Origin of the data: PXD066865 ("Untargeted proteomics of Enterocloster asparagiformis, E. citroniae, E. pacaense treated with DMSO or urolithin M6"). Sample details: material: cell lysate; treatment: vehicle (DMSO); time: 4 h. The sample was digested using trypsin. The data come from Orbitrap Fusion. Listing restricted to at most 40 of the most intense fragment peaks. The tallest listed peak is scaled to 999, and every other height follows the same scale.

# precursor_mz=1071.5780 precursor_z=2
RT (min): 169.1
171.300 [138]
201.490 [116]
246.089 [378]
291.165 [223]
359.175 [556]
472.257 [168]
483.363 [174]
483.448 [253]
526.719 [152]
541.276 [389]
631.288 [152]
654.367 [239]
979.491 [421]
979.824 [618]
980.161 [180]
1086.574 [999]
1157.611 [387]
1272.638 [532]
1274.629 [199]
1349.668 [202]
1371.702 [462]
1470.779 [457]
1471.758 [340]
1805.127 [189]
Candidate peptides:
  MNIISIVVDAPQDAISALSGK | 90%
Calculated mass: 2141.1402 Da | Source protein: Putative iron-only hydrogenase system regulator (CLOSTASPAR_03917, C0D3S6) | Observed mass: 2141.141 Da | Order not fixed by the main ion series: M1-N2, S5-I6, P11-L18, S19-K21
Explained peaks: 291.165 y3+, 1086.574 y11+, 1157.611 y12+, 1272.638 y13+, 1371.702 y14+, 1470.779 y15+, 246.089 b2+, 359.175 b3+, 472.257 b4+, 541.276 b5-H2O+, 654.367 b6-H2O+